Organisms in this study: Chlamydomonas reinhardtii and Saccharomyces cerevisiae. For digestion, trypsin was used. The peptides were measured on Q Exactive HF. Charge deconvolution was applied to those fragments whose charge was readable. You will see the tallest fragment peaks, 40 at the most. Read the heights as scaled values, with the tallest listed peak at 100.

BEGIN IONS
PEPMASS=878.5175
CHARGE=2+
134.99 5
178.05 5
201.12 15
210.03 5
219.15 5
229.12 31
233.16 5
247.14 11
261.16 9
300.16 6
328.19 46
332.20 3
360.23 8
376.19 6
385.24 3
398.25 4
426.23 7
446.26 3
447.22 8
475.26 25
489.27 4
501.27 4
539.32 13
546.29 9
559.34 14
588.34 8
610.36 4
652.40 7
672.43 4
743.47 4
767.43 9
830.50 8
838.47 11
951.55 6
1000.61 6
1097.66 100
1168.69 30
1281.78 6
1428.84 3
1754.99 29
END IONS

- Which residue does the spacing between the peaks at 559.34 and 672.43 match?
  The separation is 113.09, consistent with leucine or isoleucine (L/I) at residue mass 113.08.

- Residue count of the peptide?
  17 residues in total.

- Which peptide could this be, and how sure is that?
  DIVFLAPGLSAIIDALK
Estimated probability: 99%

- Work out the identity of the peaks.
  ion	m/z
y(11)	1097.66
b(3)	328.19
b(2)	229.12
y(12)	1168.69
b(4)	475.26
a(2)	201.12
y(5)	559.34
internal PGLSAI	539.32
internal VF	247.14
internal FL	261.16
y(8)	830.50
b(5)	588.34
internal IVF	360.23
internal PGLSA	426.23
internal IDA	300.16
y(13)	1281.78
y(10)	1000.61
internal FL-CO	233.16
internal VF-CO	219.15
y(7)	743.47
y(6)	672.43
internal LSAI	385.24
y(14)	1428.84
internal FLA	332.20
y(4)	446.26

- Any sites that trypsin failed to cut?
  There are none.

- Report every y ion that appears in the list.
  y4, y5, y6, y7, y8, y10, y11, y12, y13 and y14.

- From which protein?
  Plasma membrane ATPase 1 (PMA1, P05030, Saccharomyces cerevisiae), residues 663 to 679 (shared; other genes: 1).

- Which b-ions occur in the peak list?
  b2, b3, b4 and b5.